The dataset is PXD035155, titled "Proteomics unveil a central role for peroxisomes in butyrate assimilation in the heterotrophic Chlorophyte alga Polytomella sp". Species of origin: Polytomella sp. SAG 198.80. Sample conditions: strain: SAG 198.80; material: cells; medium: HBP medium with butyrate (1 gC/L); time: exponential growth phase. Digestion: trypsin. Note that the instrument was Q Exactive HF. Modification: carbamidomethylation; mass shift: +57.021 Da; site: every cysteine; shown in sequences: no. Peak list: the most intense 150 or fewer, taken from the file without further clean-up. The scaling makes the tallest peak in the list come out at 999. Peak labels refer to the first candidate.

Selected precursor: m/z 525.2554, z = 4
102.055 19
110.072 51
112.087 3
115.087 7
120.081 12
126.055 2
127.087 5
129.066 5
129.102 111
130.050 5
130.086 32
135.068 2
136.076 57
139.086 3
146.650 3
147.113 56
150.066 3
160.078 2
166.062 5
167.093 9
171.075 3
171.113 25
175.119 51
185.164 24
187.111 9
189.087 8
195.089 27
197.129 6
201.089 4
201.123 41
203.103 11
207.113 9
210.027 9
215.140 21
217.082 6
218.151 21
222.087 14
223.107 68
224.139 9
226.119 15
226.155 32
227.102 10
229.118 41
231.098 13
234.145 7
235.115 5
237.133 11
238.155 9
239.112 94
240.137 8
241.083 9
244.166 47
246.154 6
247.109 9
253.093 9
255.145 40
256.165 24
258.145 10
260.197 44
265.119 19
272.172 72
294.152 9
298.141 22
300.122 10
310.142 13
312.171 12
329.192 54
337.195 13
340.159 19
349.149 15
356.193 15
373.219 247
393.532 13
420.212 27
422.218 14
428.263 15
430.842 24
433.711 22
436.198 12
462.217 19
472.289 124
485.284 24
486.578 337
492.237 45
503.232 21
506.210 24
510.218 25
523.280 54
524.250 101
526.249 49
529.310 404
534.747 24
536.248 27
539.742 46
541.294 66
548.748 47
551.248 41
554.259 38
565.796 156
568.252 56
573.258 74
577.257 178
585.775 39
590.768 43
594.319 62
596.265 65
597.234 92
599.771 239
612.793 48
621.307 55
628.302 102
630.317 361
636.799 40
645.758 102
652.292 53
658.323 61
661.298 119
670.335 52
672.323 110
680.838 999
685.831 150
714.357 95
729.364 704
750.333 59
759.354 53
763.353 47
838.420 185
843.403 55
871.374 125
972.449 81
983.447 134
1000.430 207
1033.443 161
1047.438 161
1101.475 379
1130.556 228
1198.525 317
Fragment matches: 175.119 [y(1)] | 272.172 [y(2)] | 373.219 [y(3)] | 187.111 [y(3)²⁺] | 472.289 [y(4)] | 529.310 [y(5)] | 239.112 [b(2)] | 340.159 [b(3)] | 548.748 [b(11)²⁺] | 577.257 [b(12)²⁺] | 255.145 [y(2)-NH3] | 356.193 [y(3)-NH3] | 539.742 [b(11)-H2O²⁺] | 568.252 [b(12)-H2O²⁺] | 661.298 [b(14)-H2O²⁺] | 312.171 [a(3)] | 102.055 [imm(E)] | 110.072 [imm(H)] | 112.087 [imm(R-NH3)]
Top candidate: THTM(ox)SGGTGIHGVSETGVTPR
Assignment confidence: 0.90
Molecular formula: C85H140N28O32S
Mass error: +0.8 ppm
Explained intensity: 17%
Backbone bonds with an ion: 9 of 20
Source protein: Kinesin motor domain-containing protein (PPAR00522_LOCUS20136, A0A7S0VKL0)
Location: 113-133